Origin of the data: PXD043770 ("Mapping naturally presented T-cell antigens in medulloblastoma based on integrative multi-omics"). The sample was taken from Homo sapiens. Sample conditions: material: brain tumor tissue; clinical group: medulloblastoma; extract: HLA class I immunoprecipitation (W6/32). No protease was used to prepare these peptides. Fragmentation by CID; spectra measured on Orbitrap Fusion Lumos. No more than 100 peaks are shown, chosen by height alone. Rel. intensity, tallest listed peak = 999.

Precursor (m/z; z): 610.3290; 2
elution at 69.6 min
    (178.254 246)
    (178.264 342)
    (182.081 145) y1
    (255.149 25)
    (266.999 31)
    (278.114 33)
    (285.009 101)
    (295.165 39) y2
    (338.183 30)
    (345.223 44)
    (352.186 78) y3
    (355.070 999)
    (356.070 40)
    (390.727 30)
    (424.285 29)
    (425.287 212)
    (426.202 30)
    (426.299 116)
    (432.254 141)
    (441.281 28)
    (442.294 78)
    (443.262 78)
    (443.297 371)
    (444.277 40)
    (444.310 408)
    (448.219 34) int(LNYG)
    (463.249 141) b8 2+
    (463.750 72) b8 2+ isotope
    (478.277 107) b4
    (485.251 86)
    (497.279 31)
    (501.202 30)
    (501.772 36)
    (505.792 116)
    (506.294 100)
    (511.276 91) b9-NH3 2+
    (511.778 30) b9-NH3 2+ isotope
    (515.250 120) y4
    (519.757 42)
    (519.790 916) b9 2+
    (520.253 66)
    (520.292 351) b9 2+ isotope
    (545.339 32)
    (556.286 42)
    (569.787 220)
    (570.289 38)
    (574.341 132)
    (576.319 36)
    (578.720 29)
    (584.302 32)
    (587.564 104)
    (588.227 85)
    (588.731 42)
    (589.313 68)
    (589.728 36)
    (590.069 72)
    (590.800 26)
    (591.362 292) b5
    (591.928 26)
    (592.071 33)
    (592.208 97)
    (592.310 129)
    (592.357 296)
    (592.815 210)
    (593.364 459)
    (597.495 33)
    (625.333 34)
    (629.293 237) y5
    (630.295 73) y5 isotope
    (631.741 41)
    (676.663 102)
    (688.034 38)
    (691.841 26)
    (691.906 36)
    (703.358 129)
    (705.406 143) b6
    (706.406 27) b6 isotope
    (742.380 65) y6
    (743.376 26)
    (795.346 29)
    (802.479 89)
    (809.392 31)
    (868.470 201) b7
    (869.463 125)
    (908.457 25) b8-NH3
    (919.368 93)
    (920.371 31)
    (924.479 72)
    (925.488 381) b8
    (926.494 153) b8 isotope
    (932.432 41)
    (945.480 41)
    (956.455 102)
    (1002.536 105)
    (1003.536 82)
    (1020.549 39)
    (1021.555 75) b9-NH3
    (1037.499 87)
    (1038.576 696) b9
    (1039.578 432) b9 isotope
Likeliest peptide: HNLLLNYGLY - firm, 99%
PTMs: none
Formula: C58H86N14O15
Mass error: +3.1 ppm
Neutral mass: 1218.643 Da
Order not shown by the fragments: H1-L4